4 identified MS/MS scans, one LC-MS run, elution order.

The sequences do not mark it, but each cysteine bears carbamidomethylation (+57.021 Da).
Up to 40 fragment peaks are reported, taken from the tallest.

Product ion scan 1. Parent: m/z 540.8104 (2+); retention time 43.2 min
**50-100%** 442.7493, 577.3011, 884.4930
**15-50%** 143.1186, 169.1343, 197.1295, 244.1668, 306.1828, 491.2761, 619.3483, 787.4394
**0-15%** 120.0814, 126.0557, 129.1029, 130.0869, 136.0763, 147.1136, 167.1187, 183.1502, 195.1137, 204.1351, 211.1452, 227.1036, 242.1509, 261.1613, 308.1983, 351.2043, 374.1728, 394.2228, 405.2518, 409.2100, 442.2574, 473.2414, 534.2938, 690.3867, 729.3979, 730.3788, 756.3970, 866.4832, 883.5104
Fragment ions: [(120.0814, "F immonium"), (129.1029, "y1-H2O"), (130.0869, "y1-NH3"), (147.1136, "y1"), (167.1187, "PP-CO internal"), (169.1343, "a2"), (183.1502, "PL-CO internal"), (195.1137, "PP internal"), (197.1295, "b2"), (204.1351, "y2"), (211.1452, "PL internal"), (227.1036, "PQ[Deamidated] internal"), (308.1983, "PPL internal"), (351.2043, "y3"), (374.1728, "PQ[Deamidated]F internal"), (394.2228, "y7++"), (405.2518, "PPPL internal"), (442.7493, "y8++"), (491.2761, "y9++"), (534.2938, "PPLPQ[Deamidated] internal"), (577.3011, "y5"), (690.3867, "y6"), (787.4394, "y7"), (884.4930, "y8")]
Ranked matches:
  VPPPLPQ[Deamidated]FGK [confident]
Molecular formula: C53H81N11O13
Monoisotopic mass: 1079.6015 Da
Precursor mass error: +4.4 ppm

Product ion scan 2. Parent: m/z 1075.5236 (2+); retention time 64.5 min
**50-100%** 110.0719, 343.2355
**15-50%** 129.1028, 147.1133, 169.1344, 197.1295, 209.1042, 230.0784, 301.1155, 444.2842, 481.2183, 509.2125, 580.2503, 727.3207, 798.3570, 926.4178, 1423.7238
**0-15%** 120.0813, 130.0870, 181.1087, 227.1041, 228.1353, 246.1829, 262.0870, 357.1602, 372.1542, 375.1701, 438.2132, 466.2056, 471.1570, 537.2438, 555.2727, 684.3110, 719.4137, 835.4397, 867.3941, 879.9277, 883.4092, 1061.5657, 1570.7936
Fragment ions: [(110.0719, "H immonium"), (120.0813, "F immonium"), (129.1028, "y1-H2O"), (130.0870, "y1-NH3"), (147.1133, "y1"), (169.1344, "PV-CO internal"), (181.1087, "AH-CO internal"), (197.1295, "PV internal"), (209.1042, "AH internal"), (228.1353, "NL internal"), (230.0784, "b2"), (246.1829, "y2"), (301.1155, "b3"), (343.2355, "y3"), (372.1542, "b4"), (444.2842, "y4"), (481.2183, "a5"), (509.2125, "b5"), (580.2503, "b6"), (719.4137, "y6"), (727.3207, "b7"), (798.3570, "b8"), (926.4178, "b9"), (1061.5657, "y9"), (1423.7238, "y12"), (1570.7936, "y13")]
Ranked matches:
  [Carbamyl]-EGAAHAFAQYNLDQFTPVK [confident]
Molecular formula: C97H140N26O30
Monoisotopic mass: 2149.0229 Da
Precursor mass error: +4.5 ppm

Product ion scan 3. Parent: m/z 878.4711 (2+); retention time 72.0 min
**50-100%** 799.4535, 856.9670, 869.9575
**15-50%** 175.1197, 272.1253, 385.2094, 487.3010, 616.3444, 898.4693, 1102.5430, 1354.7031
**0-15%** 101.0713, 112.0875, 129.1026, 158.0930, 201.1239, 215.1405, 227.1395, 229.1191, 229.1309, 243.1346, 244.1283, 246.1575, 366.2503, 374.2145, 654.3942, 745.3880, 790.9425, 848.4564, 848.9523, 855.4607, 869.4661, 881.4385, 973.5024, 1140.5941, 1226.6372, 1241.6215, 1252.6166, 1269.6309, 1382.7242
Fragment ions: [(101.0713, "Q immonium"), (112.0875, "R-NH3 immonium"), (158.0930, "y1-NH3"), (175.1197, "y1"), (201.1239, "DL-CO internal"), (215.1405, "LE-CO internal"), (229.1191, "DL internal"), (229.1309, "y2-NH3"), (243.1346, "LE internal"), (244.1283, "a2"), (246.1575, "y2"), (272.1253, "b2"), (374.2145, "y3"), (385.2094, "b3"), (487.3010, "y4"), (616.3444, "y5"), (654.3942, "b5"), (745.3880, "y6"), (790.9425, "y13-NH3++"), (799.4535, "y13++"), (869.4661, "prec-H2O++"), (869.9575, "prec-NH3++"), (881.4385, "b7-NH3"), (898.4693, "b7"), (973.5024, "y8"), (1102.5430, "y9"), (1140.5941, "b9"), (1241.6215, "y10-NH3"), (1252.6166, "b10-NH3"), (1269.6309, "b10"), (1354.7031, "y11-NH3"), (1382.7242, "b11")]
Ranked matches:
  [Carbamyl]-DIILREDLEELQAR [confident]
Molecular formula: C74H126N22O27
Monoisotopic mass: 1754.9163 Da
Precursor mass error: +6.5 ppm

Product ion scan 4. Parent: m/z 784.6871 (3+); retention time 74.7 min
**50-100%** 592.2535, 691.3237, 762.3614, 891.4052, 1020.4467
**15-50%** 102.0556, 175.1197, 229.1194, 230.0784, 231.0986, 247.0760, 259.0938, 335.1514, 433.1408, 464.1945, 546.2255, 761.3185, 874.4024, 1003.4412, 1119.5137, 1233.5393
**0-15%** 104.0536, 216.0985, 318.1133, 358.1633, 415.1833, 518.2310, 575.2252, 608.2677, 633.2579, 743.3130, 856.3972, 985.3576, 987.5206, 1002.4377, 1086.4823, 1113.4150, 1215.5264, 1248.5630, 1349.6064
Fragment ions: [(102.0556, "E immonium"), (104.0536, "M immonium"), (175.1197, "y1"), (216.0985, "SQ internal"), (229.1194, "DL internal"), (231.0986, "Q[Deamidated]T internal"), (247.0760, "b2"), (259.0938, "EE internal"), (318.1133, "b3"), (335.1514, "y2"), (358.1633, "EVE internal"), (415.1833, "DADL internal"), (433.1408, "b4"), (464.1945, "y3"), (518.2310, "a5"), (546.2255, "b5"), (575.2252, "y4-NH3"), (592.2535, "y4"), (633.2579, "b6"), (691.3237, "y5"), (743.3130, "b7-H2O"), (761.3185, "b7"), (762.3614, "y6"), (856.3972, "b8-H2O"), (874.4024, "b8"), (891.4052, "y7"), (1002.4377, "y8-H2O"), (1003.4412, "b9"), (1020.4467, "y8"), (1086.4823, "b10-H2O"), (1119.5137, "y9"), (1215.5264, "b11-H2O"), (1233.5393, "b11"), (1248.5630, "y10"), (1349.6064, "y11")]
Ranked matches:
  MDADLSQLQ[Deamidated]TEVEEAVQECR [confident]
Molecular formula: C94H154N26O40S2
Monoisotopic mass: 2351.0257 Da
Precursor mass error: +5.8 ppm

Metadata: Species of origin: Homo sapiens. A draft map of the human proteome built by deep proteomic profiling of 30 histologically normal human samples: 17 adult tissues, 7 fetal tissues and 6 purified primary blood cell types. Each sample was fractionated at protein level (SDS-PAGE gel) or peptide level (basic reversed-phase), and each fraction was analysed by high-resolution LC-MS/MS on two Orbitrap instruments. Sample conditions: clinical group: histologically normal; time: adult; material: heart; extract: basic reversed-phase peptide fractionation; method: basic reversed-phase fractionation, LTQ Orbitrap Velos; fraction: 21. Enzyme used for proteolysis: trypsin. The fragments were produced by HCD.